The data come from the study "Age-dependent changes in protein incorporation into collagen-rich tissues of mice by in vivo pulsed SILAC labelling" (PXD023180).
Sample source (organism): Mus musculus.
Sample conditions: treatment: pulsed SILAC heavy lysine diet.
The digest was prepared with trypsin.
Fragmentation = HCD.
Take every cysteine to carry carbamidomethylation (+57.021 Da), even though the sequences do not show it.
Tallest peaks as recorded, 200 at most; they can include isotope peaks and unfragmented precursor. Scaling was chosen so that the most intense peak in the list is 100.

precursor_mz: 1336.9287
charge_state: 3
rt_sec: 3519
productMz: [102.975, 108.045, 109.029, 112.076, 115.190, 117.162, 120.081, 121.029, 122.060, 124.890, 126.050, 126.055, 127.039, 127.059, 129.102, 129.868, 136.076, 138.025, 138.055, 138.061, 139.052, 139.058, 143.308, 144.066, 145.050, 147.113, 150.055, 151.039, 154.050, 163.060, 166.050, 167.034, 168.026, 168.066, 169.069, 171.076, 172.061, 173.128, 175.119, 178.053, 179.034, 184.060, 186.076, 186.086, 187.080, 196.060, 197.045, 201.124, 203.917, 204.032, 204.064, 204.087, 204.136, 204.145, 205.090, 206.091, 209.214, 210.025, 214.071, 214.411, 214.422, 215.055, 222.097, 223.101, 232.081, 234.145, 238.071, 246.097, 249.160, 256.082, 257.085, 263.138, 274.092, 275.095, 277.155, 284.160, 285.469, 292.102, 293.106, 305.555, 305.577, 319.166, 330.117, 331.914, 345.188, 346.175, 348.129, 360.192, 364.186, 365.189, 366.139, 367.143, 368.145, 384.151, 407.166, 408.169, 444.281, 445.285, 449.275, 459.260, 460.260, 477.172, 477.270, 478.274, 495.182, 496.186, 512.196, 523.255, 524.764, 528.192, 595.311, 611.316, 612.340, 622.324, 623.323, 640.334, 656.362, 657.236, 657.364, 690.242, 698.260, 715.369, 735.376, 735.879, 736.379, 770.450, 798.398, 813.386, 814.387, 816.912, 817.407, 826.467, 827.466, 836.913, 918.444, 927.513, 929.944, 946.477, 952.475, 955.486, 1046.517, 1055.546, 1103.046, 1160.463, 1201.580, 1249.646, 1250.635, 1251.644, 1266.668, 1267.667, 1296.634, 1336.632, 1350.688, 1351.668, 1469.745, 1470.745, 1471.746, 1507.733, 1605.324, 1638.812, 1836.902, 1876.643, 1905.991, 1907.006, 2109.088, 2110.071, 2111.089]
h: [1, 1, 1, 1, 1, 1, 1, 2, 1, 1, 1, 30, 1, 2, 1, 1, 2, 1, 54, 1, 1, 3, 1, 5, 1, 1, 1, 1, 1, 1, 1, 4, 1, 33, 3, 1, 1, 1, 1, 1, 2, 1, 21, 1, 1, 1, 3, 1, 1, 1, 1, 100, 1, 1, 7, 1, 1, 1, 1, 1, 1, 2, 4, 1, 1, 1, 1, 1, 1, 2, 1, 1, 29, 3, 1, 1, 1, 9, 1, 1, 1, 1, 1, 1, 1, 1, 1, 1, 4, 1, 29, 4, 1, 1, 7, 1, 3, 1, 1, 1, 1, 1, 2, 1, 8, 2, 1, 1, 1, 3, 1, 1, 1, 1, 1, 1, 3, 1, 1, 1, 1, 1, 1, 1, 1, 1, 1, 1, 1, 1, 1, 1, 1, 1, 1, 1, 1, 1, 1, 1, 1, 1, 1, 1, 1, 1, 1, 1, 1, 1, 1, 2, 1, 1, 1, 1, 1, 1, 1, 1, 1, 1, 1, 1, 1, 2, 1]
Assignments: nothing assigned
Likeliest peptide: no reliable match
Precursor neutral mass: 4007.764 Da